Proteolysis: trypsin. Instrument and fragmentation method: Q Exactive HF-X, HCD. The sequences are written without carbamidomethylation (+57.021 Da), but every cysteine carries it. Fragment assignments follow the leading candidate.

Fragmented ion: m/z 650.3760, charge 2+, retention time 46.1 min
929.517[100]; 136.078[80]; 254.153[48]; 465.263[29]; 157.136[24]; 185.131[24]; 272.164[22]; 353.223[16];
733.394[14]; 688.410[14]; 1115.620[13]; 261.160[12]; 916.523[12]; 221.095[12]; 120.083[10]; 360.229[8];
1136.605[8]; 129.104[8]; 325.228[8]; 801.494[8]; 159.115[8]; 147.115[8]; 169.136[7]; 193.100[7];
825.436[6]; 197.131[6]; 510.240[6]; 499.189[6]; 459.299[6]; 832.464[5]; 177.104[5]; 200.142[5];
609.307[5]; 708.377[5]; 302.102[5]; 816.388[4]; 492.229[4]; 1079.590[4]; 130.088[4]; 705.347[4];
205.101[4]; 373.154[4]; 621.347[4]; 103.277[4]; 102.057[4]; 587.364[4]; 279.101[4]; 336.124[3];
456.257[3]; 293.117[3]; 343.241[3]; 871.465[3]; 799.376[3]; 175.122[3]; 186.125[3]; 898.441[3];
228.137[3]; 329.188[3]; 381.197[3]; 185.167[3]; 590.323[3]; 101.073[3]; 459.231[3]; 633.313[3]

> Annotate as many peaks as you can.
y1+: 175.122
y7+: 733.394
y8+: 832.464
y9+: 929.517
y9++: 465.263
y11+: 1115.620
b2+: 185.131
b3+: 272.164
y9-H2O++: 456.257
b3-H2O+: 254.153
b4-H2O+: 353.223
a2+: 157.136
int. VP-CO: 169.136
int. VP: 197.131
imm E: 102.057

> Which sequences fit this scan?
AISVPVGTETLGR
How sure: 99%
Alternative assignments: none close

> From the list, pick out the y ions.
y1, y7, y8, y9 and y11.

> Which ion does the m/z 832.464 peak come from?
The peak at m/z 832.464 is the ion y8+, which here means the last 8 residues (VGTETLGR), charge 1+.